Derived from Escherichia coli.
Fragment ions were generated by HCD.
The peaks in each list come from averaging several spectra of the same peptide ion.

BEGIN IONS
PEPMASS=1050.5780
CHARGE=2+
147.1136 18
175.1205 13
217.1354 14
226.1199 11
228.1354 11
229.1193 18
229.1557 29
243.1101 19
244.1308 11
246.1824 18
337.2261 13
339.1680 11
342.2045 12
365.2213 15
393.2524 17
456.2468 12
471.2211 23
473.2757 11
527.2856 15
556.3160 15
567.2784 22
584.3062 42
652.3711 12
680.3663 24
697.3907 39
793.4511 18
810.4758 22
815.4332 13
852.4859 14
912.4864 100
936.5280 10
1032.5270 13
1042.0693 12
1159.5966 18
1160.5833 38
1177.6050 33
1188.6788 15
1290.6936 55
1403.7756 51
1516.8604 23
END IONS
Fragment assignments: 912.4864: y8, 1290.6936: y11, 1403.7756: y12, 584.3062: b5, 697.3907: b6, 1160.5833: y10-NH3, 1177.6050: y10, 229.1557: y2-NH3, 680.3663: b6-NH3, 1516.8604: y13, 471.2211: int(DLNQ), 567.2784: b5-NH3, 810.4758: b7, 243.1101: int(NQ), 1159.5966: y10-H2O, 147.1136: y1, 246.1824: y2, 229.1193: b2, 793.4511: b7-NH3, 393.2524: y3, 1188.6788: b10, 556.3160: y4, 815.4332: y7, 1032.5270: y9-NH3, 456.2468: b4, 1042.0693: prec-NH3(2+), 342.2045: b3, 228.1354: int(LN), 936.5280: y16(2+)
Proposed sequence: IDLNQLLIQHPSATYFVK
Match probability: 0.99
Other possibilities: none
Explained intensity: 84%
Organism: Escherichia coli